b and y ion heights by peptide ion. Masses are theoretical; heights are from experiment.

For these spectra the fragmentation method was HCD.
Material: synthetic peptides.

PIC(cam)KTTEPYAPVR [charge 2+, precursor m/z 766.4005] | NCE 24
211.14 17 b2
371.17 49 b3
371.24 26 y3
442.28 14 y4
499.27 38 b4
600.32 20 b5
661.33 100 y11²⁺
702.39 75 y6
717.87 19 y12²⁺
830.41 57 b7
831.44 19 y7
932.48 47 y8
1033.53 84 y9
1161.63 27 y10
1321.66 17 y11

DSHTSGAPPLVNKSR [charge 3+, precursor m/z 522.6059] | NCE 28
175.12 10 y1
262.15 5 y2
302.18 9 y5²⁺
340.13 12 b3
377.16 52 b8²⁺
390.25 5 y3
407.25 6 y7²⁺
425.69 27 b9²⁺
441.17 11 b4
455.78 100 y8²⁺
504.29 49 y4
519.81 10 y10²⁺
531.76 6 b11²⁺
563.32 32 y11²⁺
585.23 7 b6
603.36 38 y5
613.85 37 y12²⁺
656.26 73 b7
682.38 7 y13²⁺
716.44 12 y6
813.49 48 y7
910.55 9 y8
963.45 8 b10

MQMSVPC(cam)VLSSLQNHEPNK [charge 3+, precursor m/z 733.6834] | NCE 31
147.11 3 y1
260.11 68 b2
261.16 3 y2
358.21 26 y3
391.15 8 b3
633.83 4 y11²⁺
738.35 3 y6
763.38 3 y13²⁺
811.90 100 y14²⁺
861.44 4 y15²⁺
866.41 8 y7
970.47 17 y17²⁺
979.50 8 y8
1066.53 4 y9
1153.56 25 y10
1266.64 13 y11
1365.71 4 y12

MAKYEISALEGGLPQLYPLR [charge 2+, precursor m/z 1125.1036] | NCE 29
175.12 6 y1
331.18 14 b3
385.26 44 y3
494.24 26 b4
548.32 20 y4
623.29 34 b5
661.40 7 y5
736.37 43 b6
789.46 3 y6
823.40 15 b7
886.51 80 y7
894.44 20 b8
999.60 10 y8
1007.52 21 b9
1024.06 19 y18²⁺
1056.62 18 y9
1113.64 83 y10
1136.57 22 b10
1193.59 4 b11
1242.68 71 y11
1250.61 9 b12
1355.77 56 y12
1363.69 21 b13
1426.81 40 y13
1513.84 100 y14
1626.92 31 y15
1701.89 6 b16
1755.96 23 y16
1864.95 7 b17
1919.03 16 y17

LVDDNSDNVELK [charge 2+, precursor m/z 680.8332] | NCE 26
147.11 11 y1
213.16 46 b2
260.20 10 y2
328.19 7 b3
389.24 12 y3
443.21 14 b4
488.31 5 y4
624.29 8 y11²⁺
804.41 19 y7
918.45 16 y8
1033.48 15 y9
1148.51 100 y10
1247.57 10 y11